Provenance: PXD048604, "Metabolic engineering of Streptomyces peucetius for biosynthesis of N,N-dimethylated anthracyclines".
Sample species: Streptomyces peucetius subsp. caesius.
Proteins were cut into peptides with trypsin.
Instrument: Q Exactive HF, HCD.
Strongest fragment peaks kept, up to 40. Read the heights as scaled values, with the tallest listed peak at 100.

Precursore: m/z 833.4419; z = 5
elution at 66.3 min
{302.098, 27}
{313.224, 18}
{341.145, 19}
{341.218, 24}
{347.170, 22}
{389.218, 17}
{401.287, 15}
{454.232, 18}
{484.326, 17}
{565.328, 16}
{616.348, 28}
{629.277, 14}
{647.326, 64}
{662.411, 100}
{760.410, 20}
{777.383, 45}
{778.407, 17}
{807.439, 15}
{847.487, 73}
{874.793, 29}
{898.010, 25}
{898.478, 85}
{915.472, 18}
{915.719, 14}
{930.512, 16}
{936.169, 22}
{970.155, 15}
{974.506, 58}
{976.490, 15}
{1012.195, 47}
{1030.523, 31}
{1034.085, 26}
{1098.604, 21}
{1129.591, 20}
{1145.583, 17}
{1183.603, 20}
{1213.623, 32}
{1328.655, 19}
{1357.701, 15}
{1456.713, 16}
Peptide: LGVAFQLADDVLDIASDSHESGKTPGTDLREGVATLPVLR
Conf.: 90%
Mods: none; Calculated monoisotopic mass: 4162.1546 Da; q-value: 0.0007
Explained peaks:
y4	484.326
y12^2	662.411
y16^2	847.487
y16^3	565.328
y17^2 +T	898.010
y20^2 +SGK	1034.085
y21^2 +E	1098.604
y23^3 +SH	807.439
y25^3 +SD	874.793
y26^3 +A	898.478
y27^3 +I	936.169
y28^3 +D	974.506
y29^3 +L	1012.195
y33^3	1145.583
b4	341.218
b6 +FQ	616.348
b10	1030.523
b11 +V	1129.591
b13 +LD	1357.701
a4	313.224
internal ADD	302.098
internal AFQ	347.170
internal FQL	389.218